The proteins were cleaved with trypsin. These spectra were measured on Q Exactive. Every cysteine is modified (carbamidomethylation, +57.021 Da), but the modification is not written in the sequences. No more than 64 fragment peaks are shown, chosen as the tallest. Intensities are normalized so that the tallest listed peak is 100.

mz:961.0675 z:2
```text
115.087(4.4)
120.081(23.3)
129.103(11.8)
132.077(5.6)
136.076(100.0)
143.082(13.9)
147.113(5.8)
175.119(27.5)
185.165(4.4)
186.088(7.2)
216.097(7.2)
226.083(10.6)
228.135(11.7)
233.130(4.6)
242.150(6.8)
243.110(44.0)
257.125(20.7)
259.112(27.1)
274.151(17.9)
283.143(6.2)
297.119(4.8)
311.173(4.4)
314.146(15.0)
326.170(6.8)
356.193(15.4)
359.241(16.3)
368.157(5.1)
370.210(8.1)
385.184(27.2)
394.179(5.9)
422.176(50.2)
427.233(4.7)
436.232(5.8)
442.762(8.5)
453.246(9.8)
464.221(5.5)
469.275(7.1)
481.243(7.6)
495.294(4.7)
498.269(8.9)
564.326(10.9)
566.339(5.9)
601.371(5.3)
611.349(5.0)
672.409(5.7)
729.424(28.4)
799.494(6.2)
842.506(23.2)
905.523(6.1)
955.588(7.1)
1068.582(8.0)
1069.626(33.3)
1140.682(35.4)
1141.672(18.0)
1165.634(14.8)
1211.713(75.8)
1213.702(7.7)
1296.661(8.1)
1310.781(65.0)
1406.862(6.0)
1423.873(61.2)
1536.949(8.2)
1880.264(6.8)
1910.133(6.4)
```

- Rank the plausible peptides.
  AANQILVAANLIGAIEAIR, probability 0.99

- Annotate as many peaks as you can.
  175.119 = y_1+ +R | 359.241 = y_3+ +AI | 601.371 = y_5+ +IE | 672.409 = y_6+ +A | 729.424 = y_7+ +G | 842.506 = y_8+ +I | 955.588 = y_9+ +L | 1069.626 = y_10+ +N | 1140.682 = y_11+ +A | 1211.713 = y_12+ +A | 1310.781 = y_13+ +V | 1423.873 = y_14+ +L | 1536.949 = y_15+ +I | 143.082 = b_2+ +AA | 257.125 = b_3+ +N | 385.184 = b_4+ +Q | 498.269 = b_5+ +I | 611.349 = b_6+ +L | 368.157 = b_4-NH3+ | 481.243 = b_5-NH3+ | 115.087 = a_2+ | 186.088 = internal AN | 228.135 = internal NL | 242.150 = internal QI | 243.110 = internal NQ | 314.146 = internal ANQ | 356.193 = internal NQI | 370.210 = internal AANL | 427.233 = internal ANQI | 469.275 = internal NQIL

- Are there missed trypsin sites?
  Missed sites: 0.

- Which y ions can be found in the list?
  y1, y3, y5, y6, y7, y8, y9, y10, y11, y12, y13, y14 and y15.